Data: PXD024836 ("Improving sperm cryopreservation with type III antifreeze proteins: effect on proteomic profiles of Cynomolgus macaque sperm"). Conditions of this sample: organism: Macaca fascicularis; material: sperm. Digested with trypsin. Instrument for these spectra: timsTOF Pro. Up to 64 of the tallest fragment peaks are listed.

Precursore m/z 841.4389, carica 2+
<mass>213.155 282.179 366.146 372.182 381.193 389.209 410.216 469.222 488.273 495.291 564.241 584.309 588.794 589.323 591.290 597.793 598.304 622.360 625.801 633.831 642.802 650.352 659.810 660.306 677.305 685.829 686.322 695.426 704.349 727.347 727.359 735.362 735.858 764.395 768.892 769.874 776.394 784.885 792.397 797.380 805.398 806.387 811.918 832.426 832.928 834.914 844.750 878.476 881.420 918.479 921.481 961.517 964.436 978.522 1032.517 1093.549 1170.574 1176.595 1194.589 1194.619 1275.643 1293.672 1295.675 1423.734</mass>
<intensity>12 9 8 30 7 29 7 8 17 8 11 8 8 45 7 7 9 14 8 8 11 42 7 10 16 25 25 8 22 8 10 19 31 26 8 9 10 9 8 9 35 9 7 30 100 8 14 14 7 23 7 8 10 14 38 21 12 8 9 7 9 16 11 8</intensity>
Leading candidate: VIVSNHNLTDTVQNK
Posterior probability: 0.99
Could also be: nothing close
PTMs: none
Intensity explained: 66%
Bonds covered: 9 of 14
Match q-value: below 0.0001
Precursor neutral mass: 1680.863 Da
Order taken from the database: V1-I2, S4-H6, Q13-K15
What each peak is: 389.209 = y3 +QNK; 488.273 = y4 +V; 589.323 = y5 +T; 704.349 = y6 +D; 805.398 = y7 +T; 918.479 = y8 +L; 1032.517 = y9 +N; 685.829 = y12++ +SNH; 735.362 = y13++ +V; 213.155 = b2 +VI; 650.352 = b6; 764.395 = b7 +N; 978.522 = b9 +LT; 1093.549 = b10 +D; 1194.619 = b11 +T; 597.793 = b11++; 1293.672 = b12 +V; 372.182 = y3-NH3; 677.305 = y12-NH3++; 495.291 = b5-H2O; 1176.595 = b11-H2O; 588.794 = b11-H2O++; 1275.643 = b12-H2O; 622.360 = a6; 832.426 = precursor-H2O++; 832.928 = precursor-NH3++; 366.146 = int NHN; 735.858 = y13++ M+1